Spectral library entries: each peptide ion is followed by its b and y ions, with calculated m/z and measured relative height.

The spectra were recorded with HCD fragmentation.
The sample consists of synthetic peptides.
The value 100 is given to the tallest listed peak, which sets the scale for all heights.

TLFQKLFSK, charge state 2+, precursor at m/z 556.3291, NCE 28
147.113	7	y1
215.139	43	b2
234.145	14	y2
362.207	5	b3
375.729	1	y6^2
381.213	10	y3
449.263	69	y7^2
490.266	3	b4
494.297	12	y4
505.805	21	y8^2
618.361	2	b5
622.392	19	y5
731.445	6	b6
750.451	26	y6
878.513	7	b7
897.519	100	y7
965.545	3	b8
1010.603	2	y8

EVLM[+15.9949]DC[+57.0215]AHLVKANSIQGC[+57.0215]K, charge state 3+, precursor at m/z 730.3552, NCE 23
147.113	6	y1
229.118	44	b2
342.202	7	b3
364.165	7	y3
489.238	5	b4
492.223	6	y4
503.261	16	y9^2
552.795	14	y10^2
609.337	4	y11^2
677.867	15	y12^2
692.340	13	y6
692.342	13	b12^2
793.401	25	y14^2
806.383	7	y7
850.914	47	y15^2
877.420	21	y8
913.450	4	b16^2
924.432	70	y16^2
980.974	100	y17^2
1005.515	12	y9

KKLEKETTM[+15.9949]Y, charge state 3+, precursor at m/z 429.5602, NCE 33
129.102	100	b2^2
182.081	75	y1
257.197	15	b2
314.213	2	b5^2
329.117	6	y2
370.281	10	b3
378.734	2	b6^2
429.258	5	b7^2
479.782	14	b8^2
499.324	17	b4
553.300	6	b9^2
627.419	5	b5
756.461	4	b6
857.509	3	b7

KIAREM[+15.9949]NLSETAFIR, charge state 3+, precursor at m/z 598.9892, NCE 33
175.119	38	y1
218.139	1	y3^2
242.186	5	b2
253.658	1	y4^2
288.203	11	y2
299.687	1	b5^2
304.182	2	y5^2
373.205	6	b6^2
430.226	25	b7^2
435.271	23	y3
468.761	1	y8^2
469.325	2	b4
486.768	14	b8^2
506.309	32	y4
530.284	9	b9^2
594.806	4	b10^2
598.367	4	b5
607.356	64	y5
645.330	3	b11^2
680.848	2	b12^2
736.399	54	y6
741.872	5	y12^2
745.403	67	b6
754.382	2	b13^2
777.391	69	y13^2
823.431	100	y7
833.933	58	y14^2
859.445	11	b7
936.515	7	y8
972.530	4	b8
1050.558	3	y9

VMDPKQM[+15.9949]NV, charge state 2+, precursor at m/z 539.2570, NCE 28
118.086	3	y1
231.116	33	b2
346.143	33	b3
366.689	12	y6^2
424.203	5	y7^2
489.723	8	y8^2
635.318	11	y5
732.371	100	y6
846.385	5	b7
847.398	51	y7
960.428	7	b8
978.438	10	y8